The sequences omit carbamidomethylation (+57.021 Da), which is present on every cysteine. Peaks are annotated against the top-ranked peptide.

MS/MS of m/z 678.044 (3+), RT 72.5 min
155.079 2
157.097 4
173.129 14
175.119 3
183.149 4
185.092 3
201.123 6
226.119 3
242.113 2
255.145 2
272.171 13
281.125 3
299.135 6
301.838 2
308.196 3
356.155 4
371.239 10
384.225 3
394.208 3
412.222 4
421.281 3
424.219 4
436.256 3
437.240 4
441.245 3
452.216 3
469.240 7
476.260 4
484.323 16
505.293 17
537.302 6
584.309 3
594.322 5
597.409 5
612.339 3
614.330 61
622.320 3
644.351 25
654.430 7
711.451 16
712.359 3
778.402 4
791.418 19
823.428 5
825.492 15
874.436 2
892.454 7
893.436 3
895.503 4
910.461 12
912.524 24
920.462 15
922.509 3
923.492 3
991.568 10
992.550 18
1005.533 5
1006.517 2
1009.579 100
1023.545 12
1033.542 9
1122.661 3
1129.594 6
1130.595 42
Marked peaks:
* 1009.579 = y10
* 912.524 = y9
* 992.550 = y10-NH3
* 505.293 = y10 2+
* 711.451 = y7
* 484.323 = y4
* 825.492 = y8
* 173.129 = a2
* 272.171 = y2
* 910.461 = b10
* 1023.545 = b11
* 991.568 = y10-H2O
* 371.239 = y3
* 892.454 = b10-H2O
* 654.430 = y6
* 201.123 = b2
* 299.135 = internal-PSN
* 537.302 = b6-H2O
* 594.322 = b7-H2O
* 1005.533 = b11-H2O
* 597.409 = y5
* 356.155 = internal-GPSN
* 895.503 = y9-NH3
* 424.219 = b5-H2O
* 778.402 = b9-H2O
* 157.097 = internal-PS-CO
* 185.092 = internal-PS
* 175.119 = y1
* 893.436 = b10-NH3
* 612.339 = b7
* 281.125 = internal-PSN-H2O
* 1122.661 = y11
* 255.145 = y2-NH3
* 242.113 = internal-SGP
* 155.079 = internal-GP
* 1006.517 = b11-NH3
Top hit: SLSGPLGPSNIPSNGGLLVPR - very high
Formula: C89H150N26O28 | Monoisotopic mass: 2031.1113 Da | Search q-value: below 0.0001 | Protein match: Amidohydrolase-related domain-containing protein (SMACR_05765, A0A8S8ZPP5) | Organism: Sordaria macrospora | Measured neutral mass: 2031.110 Da | Order not fixed by the main ion series: S1-L2, S3-G7, P8-N10

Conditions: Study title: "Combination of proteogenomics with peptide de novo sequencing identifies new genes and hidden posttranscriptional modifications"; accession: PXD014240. Sample source (organism): Sordaria macrospora. Proteolytic enzyme: trypsin.